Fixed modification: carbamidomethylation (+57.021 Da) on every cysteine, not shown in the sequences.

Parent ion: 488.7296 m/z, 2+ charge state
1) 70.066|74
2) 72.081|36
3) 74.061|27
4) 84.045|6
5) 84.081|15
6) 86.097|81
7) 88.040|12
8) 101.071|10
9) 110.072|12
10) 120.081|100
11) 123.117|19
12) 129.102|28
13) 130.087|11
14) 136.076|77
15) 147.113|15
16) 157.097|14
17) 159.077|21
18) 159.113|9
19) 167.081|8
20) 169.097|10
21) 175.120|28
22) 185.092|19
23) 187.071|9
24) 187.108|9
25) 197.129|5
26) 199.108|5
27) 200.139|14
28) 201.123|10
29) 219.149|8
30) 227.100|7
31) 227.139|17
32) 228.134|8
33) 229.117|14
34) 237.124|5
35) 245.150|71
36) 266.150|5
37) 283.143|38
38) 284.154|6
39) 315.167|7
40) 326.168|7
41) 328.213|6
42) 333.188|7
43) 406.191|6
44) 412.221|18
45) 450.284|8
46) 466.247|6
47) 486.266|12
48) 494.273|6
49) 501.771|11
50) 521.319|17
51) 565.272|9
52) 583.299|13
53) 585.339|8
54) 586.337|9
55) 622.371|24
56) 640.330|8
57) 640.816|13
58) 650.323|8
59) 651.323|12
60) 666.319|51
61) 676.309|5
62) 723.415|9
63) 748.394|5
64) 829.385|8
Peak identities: 175.120 (y1 +R) | 565.272 (y4 +NFE) | 283.143 (y4^2+) | 666.319 (y5 +T) | 829.385 (y6 +Y) | 406.191 (y6-18^2+) | 74.061 (immonium T) | 84.045 (immonium E-18) | 120.081 (immonium F) | 136.076 (immonium Y)
Peptide matches:
* FYTNFER (prob. 0.90)
Mods: none
Calculated monoisotopic mass: 975.4450 Da
Mass error: -0.4 ppm
Intensity explained: 30%
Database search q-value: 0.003
Protein: Rieske (2Fe-2S) domain-containing protein (Esi_0120_0020, D7FIF7)
Position in protein: 278-284
Protein's organism: Ectocarpus siliculosus
Observed mass: 975.445 Da
Order not fixed by the main ion series: N4-E6

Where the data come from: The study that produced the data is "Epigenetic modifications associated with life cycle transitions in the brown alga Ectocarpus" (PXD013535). Sample from Ectocarpus siliculosus. Experimental condition: strain: Ec32; material: histones from isolated nuclei; extract: acid-extracted histones, SDS-PAGE gel band, protease digest. Proteolytic enzyme: trypsin. These are HCD spectra acquired on Q Exactive HF-X.